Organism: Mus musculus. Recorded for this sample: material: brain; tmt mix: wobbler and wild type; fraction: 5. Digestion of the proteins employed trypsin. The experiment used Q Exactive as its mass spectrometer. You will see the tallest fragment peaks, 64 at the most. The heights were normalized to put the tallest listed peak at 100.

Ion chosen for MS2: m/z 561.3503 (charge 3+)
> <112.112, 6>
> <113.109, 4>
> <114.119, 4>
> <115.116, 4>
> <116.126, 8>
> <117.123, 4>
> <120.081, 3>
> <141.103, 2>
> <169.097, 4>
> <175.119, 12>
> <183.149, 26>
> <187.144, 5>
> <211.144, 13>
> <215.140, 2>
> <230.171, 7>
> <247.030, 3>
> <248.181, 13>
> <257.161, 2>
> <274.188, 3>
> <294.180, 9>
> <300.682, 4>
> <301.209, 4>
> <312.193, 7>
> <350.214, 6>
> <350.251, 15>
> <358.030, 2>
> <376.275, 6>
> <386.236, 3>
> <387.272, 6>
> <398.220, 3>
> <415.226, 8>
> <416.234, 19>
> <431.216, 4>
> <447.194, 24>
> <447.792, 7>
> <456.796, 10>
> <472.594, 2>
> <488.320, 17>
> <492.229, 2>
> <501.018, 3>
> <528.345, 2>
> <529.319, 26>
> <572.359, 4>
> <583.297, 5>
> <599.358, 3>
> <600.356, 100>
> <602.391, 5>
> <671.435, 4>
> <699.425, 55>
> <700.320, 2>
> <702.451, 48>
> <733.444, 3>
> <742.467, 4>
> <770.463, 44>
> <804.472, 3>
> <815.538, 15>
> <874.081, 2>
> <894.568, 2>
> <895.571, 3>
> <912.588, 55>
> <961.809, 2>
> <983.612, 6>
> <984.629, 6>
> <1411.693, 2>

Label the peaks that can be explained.
175.119 [y_1] | 274.188 [y_2] | 387.272 [y_3] | 488.320 [y_4] | 702.451 [y_6] | 815.538 [y_7] | 912.588 [y_8] | 456.796 [y_8^2] | 301.209 [b_1] | 416.234 [b_2] | 529.319 [b_3] | 600.356 [b_4] | 699.425 [b_5] | 770.463 [b_6] | 257.161 [y_2-17] | 447.792 [y_8-18^2] | 398.220 [b_2-18] | 572.359 [a_4] | 671.435 [a_5] | 742.467 [a_6] | 141.103 [AP-28 internal] | 169.097 [AP internal] | 183.149 [PL-28 internal] | 187.144 [LT-28 internal] | 211.144 [PL internal] | 215.140 [LT internal] | 294.180 [PLT-18 internal] | 312.193 [PLT internal] | 230.171 [tag ion]

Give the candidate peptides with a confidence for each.
(+229.16)-ADIAVAPLTITLVR
Conf.: 0.99

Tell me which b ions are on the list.
b1, b2, b3, b4, b5 and b6.

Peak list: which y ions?
y1, y2, y3, y4, y6, y7 and y8.